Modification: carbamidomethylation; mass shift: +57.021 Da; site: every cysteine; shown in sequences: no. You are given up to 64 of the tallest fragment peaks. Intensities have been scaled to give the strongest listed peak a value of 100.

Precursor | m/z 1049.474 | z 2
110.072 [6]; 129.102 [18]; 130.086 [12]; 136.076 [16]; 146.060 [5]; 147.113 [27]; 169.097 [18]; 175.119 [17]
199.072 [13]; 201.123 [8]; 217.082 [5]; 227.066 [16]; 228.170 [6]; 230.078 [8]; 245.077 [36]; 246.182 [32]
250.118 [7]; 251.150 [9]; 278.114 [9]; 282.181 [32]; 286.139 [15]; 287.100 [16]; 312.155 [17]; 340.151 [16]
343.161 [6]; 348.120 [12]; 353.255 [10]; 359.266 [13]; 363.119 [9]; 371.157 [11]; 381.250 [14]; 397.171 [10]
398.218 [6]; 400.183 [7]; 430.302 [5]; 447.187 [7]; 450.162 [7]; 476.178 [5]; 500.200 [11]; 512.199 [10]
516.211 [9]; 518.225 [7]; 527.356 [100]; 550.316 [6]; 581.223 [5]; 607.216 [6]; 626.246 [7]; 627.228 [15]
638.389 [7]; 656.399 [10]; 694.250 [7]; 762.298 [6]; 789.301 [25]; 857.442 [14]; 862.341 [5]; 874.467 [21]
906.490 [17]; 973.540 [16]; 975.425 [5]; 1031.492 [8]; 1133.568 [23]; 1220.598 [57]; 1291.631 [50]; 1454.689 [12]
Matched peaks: 129.10 -> y1-H2O | 130.09 -> y1-NH3 | 136.08 -> imm. Y | 147.11 -> y1 | 169.10 -> int(PA) | 217.08 -> a2 | 227.07 -> b2-H2O | 228.17 -> y2-H2O | 230.08 -> int(DN) | 245.08 -> b2 | 246.18 -> y2 | 250.12 -> int(NY-CO) | 278.11 -> int(NY) | 282.18 -> int(PAI) | 286.14 -> int(DIG) | 287.10 -> int(GDN) | 340.15 -> b3-H2O | 348.12 -> int(W(+31.99)E) | 359.27 -> y3 | 381.25 -> int(PAIV) | 397.17 -> b4-H2O | 400.18 -> int(IGDN) | 430.30 -> y4 | 447.19 -> int(VW(+31.99)E) | 450.16 -> int(GDNY) | 512.20 -> b5-H2O | 516.21 -> int(W(+31.99)EPA) | 527.36 -> y5 | 607.22 -> int(CVW(+31.99)E) | 626.25 -> b6-H2O | 627.23 -> b6-NH3 | 638.39 -> y6-H2O | 656.40 -> y6 | 789.30 -> b7-H2O | 857.44 -> y7-NH3 | 874.47 -> y7 | 973.54 -> y8 | 1133.57 -> y9 | 1220.60 -> y10 | 1291.63 -> y11 | 1454.69 -> y12
Best hit: EDIGDNYASCVW(+31.99)EPAIVK
Match probability: 0.90
Explained intensity: 79%; Bond coverage: 13 of 17; Observed mass: 2096.933 Da

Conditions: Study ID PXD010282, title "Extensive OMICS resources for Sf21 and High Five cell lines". The study's record names Spodoptera frugiperda and Trichoplusia ni. Sample details: strain: Sf21; material: cells; extract: tryptic peptides, high pH reversed-phase prefractionated; method: MaxQuant Andromeda peak list, HCD FTMS. The protease here was trypsin. Multiply charged fragments may be listed at their singly charged m/z, since the data were charge-deconvoluted.